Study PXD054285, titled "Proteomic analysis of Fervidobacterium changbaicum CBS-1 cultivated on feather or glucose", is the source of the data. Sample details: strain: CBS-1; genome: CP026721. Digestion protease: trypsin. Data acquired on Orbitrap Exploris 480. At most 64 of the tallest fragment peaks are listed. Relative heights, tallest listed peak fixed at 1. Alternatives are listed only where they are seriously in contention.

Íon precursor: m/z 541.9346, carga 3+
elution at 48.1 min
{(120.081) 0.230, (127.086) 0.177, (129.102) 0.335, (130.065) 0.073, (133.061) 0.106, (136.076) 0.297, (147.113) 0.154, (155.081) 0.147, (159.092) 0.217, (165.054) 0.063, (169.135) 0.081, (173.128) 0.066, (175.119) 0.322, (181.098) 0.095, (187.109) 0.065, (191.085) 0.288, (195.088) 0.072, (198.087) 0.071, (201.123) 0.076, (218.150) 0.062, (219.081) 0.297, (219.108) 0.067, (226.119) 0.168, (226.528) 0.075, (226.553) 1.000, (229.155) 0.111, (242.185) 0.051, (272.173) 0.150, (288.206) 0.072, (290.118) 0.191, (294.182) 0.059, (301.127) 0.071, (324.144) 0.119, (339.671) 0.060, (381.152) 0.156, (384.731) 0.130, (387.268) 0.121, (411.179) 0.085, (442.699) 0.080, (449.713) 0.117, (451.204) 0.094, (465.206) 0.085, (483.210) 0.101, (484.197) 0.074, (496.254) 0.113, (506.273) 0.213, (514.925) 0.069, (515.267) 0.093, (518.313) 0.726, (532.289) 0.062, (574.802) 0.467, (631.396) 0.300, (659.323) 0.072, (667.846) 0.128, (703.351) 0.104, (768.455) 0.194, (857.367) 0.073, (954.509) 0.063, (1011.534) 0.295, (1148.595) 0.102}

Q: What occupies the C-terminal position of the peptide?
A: Arginine, written R.

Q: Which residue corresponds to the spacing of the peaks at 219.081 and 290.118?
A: The step is 71.037; alanine (A) has residue mass 71.037 and matches it.

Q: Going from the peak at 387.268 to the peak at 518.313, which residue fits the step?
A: gap=131.045; residue=methionine (M); residue mass=131.040

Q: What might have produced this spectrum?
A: M(+15.99)AAWHGADHIMVIR
Confidence in the match: almost certain

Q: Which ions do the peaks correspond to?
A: 155.081 [b2-CH4SO], 159.092 [imm(W)], 175.119 [y1], 191.085 [a2], 195.088 [internal HG], 219.081 [b2], 226.119 [b3-CH4SO], 288.206 [y2], 290.118 [b3], 324.144 [internal WH], 381.152 [internal HGAD], 384.731 [y6++], 387.268 [y3], 506.273 [y9++], 518.313 [y4], 574.802 [y10++], 631.396 [y5], 659.323 [y11-NH3++], 667.846 [y11++], 703.351 [y12++], 768.455 [y6], 954.509 [y8], 1011.534 [y9], 1148.595 [y10]

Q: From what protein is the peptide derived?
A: LuxR family transcriptional regulator (CBS1_07530, A0ABX5QSV3), residues 94 to 107.

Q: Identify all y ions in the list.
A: y1, y2, y3, y4, y5, y6, y8, y9, y10, y11 and y12.

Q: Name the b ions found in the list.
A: b2 and b3.